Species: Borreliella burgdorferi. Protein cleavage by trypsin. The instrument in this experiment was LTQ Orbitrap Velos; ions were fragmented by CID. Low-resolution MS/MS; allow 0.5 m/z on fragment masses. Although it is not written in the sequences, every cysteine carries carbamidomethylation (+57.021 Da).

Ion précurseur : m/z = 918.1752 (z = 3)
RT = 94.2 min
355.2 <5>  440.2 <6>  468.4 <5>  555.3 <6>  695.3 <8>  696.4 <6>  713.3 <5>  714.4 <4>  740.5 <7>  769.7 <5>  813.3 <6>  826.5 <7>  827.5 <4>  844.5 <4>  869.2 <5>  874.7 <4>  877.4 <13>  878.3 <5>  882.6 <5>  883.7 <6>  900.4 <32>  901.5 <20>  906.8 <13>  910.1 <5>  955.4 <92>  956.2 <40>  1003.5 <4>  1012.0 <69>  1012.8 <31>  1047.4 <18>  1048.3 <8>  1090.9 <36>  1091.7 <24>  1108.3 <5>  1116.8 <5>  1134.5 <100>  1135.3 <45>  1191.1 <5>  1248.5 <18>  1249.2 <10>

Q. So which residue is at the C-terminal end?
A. Lysine, i.e. K.

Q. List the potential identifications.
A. EQDISSAIGVQSLPTILFIPVDGKPK
Probability correct: 0.99

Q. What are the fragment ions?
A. y7 at 740.5; y14^2 at 769.7; y18^2 at 955.4; y19^2 at 1012.0; y20^2 at 1047.4; y21^2 at 1090.9; y22^2 at 1134.5; y24^2 at 1248.5; b8 at 844.5; b5-H2O at 555.3; b8-H2O at 826.5; y16^2 or b17^2 at 877.4; b8-H2O iso1 at 827.5

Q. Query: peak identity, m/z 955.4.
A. The ion at m/z 955.4 is y18^2, corresponding to the last 18 residues (GVQSLPTILFIPVDGKPK), charge 2+.

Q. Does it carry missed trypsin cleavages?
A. No missed cleavages.

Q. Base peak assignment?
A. At m/z 1134.5: y22^2, corresponding to the last 22 residues (SSAIGVQSLPTILFIPVDGKPK), charge 2+.

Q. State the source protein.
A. Thioredoxin (trxA, O51088), residues 71 to 96.